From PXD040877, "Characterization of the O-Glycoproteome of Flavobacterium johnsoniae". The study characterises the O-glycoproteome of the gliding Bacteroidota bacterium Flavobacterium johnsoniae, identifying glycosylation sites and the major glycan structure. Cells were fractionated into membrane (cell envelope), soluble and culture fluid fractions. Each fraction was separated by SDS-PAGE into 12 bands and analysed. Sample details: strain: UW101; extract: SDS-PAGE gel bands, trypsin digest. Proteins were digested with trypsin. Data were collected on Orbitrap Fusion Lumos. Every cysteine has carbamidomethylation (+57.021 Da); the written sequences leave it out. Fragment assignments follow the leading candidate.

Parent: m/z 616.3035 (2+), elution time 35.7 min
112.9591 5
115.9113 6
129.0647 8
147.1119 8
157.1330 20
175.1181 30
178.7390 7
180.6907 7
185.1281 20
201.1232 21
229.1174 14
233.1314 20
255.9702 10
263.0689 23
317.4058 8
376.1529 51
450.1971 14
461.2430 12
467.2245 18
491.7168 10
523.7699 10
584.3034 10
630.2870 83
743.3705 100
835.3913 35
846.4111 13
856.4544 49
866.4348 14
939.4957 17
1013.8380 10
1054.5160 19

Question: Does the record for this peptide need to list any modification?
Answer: Yes, record oxidation on M3.

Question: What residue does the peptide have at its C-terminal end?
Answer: It is arginine (R).

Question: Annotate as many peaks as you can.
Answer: y1 +R = 175.1181, y3 +YE = 467.2245, y4 +Y = 630.2870, y5 +I = 743.3705, y6 +I = 856.4544, b2 +LD = 229.1174, b3 +M[+15.9949] = 376.1529, y3-NH3 = 450.1971, y7-CH4SO = 939.4957, y8-CH4SO = 1054.5160, a2 = 201.1232, precursor-CH4SO 2+ = 584.3034, internal DM[+15.9949] = 263.0689

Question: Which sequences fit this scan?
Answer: LDM[+15.9949]IIYYER
Estimated confidence: 0.99

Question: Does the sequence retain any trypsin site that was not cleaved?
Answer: No missed cleavages.

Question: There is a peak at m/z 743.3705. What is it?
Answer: The peak at m/z 743.3705 belongs to y5, i.e. the last 5 residues (IYYER), charge 1+.

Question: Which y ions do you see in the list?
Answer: y1, y3, y4, y5 and y6.